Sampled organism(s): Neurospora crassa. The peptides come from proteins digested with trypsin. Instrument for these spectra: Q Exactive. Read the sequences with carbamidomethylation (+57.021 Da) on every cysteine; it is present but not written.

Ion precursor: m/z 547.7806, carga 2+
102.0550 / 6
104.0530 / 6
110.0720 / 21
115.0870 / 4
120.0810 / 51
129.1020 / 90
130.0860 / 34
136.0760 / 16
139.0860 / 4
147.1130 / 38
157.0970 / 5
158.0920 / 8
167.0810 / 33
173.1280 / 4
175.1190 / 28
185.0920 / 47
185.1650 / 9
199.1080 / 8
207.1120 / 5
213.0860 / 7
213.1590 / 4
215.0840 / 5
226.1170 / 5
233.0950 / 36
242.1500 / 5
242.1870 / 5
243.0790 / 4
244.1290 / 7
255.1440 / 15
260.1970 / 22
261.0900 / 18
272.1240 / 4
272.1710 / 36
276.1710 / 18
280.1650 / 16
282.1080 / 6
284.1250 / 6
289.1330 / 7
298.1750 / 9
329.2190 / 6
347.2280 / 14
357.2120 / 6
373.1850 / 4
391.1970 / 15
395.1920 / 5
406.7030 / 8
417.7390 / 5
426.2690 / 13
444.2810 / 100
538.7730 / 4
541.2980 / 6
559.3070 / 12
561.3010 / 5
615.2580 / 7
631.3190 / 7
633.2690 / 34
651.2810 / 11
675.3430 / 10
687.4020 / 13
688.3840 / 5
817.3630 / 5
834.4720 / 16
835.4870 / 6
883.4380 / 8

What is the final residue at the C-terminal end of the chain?
K, that is, lysine.

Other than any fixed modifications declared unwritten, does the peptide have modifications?
No, none to report.

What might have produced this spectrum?
EMFKDPSLK [0.99]

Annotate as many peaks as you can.
444.2810 (y4), 129.1020 (y1-H2O), 120.0810 (Imm-F), 185.0920 (int(PS)), 147.1130 (y1), 233.0950 (a2), 633.2690 (b5-H2O), 130.0860 (y1-NH3), 167.0810 (int(PS-H2O)), 260.1970 (y2), 261.0900 (b2), 276.1710 (int(FK)), 280.1650 (int(PSL-H2O)), 834.4720 (y7), 391.1970 (int(FKD)), 347.2280 (y3), 687.4020 (y6), 426.2690 (y4-H2O), 559.3070 (y5), 651.2810 (b5), 298.1750 (int(PSL)), 213.0860 (int(DP)), 244.1290 (int(KD)), 541.2980 (y5-H2O), 329.2190 (y3-H2O), 102.0550 (a1), 104.0530 (Imm-M), 242.1870 (y2-H2O), 417.7390 (y7^2+), 157.0970 (int(PS-CO)), 243.0790 (b2-H2O), 538.7730 (parent-H2O^2+)